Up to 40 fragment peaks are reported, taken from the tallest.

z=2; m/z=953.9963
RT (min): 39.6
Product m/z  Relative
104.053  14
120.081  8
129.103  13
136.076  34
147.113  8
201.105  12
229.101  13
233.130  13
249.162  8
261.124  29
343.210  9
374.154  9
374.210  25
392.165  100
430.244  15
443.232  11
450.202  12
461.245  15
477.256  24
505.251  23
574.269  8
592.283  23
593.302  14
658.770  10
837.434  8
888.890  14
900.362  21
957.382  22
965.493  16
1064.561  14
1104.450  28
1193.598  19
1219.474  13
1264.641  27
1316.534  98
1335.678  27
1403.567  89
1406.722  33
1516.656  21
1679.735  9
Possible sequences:
  GGVSSIAAAEVQMLYSPAR	0.99
Molecular formula: C82H135N23O27S; Source protein: Menaquinone reductase, molybdopterin-binding-like subunit (qrcB, Q72E84); Residues: 89-107; Taxon: Nitratidesulfovibrio vulgaris; Neutral mass: 1905.978 Da
Marked peaks: immonium M = 104.053, immonium Y = 136.076, y3 = 343.210, y4 = 430.244, internal LYSP = 461.245, y5 = 593.302, y7 = 837.434, y8 = 965.493, y9 = 1064.561, y10 = 1193.598, y11 = 1264.641, y12 = 1335.678, y13 = 1406.722

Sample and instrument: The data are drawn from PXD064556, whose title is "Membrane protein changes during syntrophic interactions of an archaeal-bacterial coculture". Species in the dataset: Nitratidesulfovibrio vulgaris str. Hildenborough and Methanococcus maripaludis S2. Sample conditions: material: whole cells; medium: CCMA medium, anaerobic, 37 °C; time: stationary phase. Cleaved with trypsin. Setup: Orbitrap Exploris 480, HCD.